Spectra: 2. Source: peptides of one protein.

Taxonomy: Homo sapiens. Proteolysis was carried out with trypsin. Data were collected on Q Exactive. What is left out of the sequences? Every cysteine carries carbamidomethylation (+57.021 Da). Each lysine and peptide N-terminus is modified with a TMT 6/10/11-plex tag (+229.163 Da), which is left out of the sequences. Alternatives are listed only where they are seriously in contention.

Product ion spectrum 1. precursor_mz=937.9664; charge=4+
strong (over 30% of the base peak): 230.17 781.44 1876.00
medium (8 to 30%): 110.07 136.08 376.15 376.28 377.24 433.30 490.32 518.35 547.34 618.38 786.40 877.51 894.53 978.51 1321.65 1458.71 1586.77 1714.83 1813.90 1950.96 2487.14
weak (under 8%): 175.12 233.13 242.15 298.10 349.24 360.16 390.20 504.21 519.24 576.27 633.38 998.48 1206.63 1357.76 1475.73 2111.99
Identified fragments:
  230.17 tag ion
  781.44 y_5
  618.38 y_4
  110.07 immonium H
  978.51 b_6
  547.34 y_3
  1714.83 b_12
  433.30 y_2
  376.28 y_1
  136.08 immonium Y
  377.24 b_1
  490.32 b_2
  1813.90 b_13
  1586.77 b_11
  1458.71 b_10
  376.15 internal-PYD
  1321.65 b_9
  894.53 y_6
  1950.96 b_14
  504.21 internal-PYDQ
  1206.63 b_8
  298.10 internal-HC
  360.16 internal-PFD
  349.24 a_1
  242.15 internal-QL
Top candidate: FLEPFDIDDHQQVHCPYDQLQIYANGK
Confidence in the match: 99%

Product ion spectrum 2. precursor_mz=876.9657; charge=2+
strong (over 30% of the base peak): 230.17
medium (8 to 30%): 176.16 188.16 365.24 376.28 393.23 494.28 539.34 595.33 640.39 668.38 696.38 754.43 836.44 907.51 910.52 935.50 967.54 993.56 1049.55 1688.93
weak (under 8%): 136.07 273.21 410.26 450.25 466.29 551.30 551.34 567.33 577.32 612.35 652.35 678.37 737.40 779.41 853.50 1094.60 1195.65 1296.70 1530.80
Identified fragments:
  230.17 tag ion
  376.28 y_1
  393.23 b_1
  365.24 a_1
  539.34 y_2
  836.44 b_6-CH4SO
  494.28 b_2
  696.38 b_4
  754.43 y_4
  640.39 y_3
  595.33 b_3
  668.38 a_4
  910.52 y_6
  993.56 y_7-CH4SO
  1049.55 b_8-CH4SO
  935.50 b_7-CH4SO
  466.29 a_2
  567.33 a_3
  779.41 b_5-CH4SO
  678.37 b_4-H2O
  1094.60 y_8-CH4SO
  1296.70 y_10-CH4SO
  853.50 y_5
  1195.65 y_9-CH4SO
  737.40 y_4-NH3
  577.32 b_3-H2O
Top candidate: YTTTM[Oxidation]GVNTYK
Confidence in the match: 99%

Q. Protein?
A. Complement C1r subcomponent (C1R, P00736).

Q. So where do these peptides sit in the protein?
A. FLEPFDIDDHQQVHCPYDQLQIYANGK (236-262), YTTTMGVNTYK (389-399).

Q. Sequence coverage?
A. Residue count: 38 covered of 705 total (5%).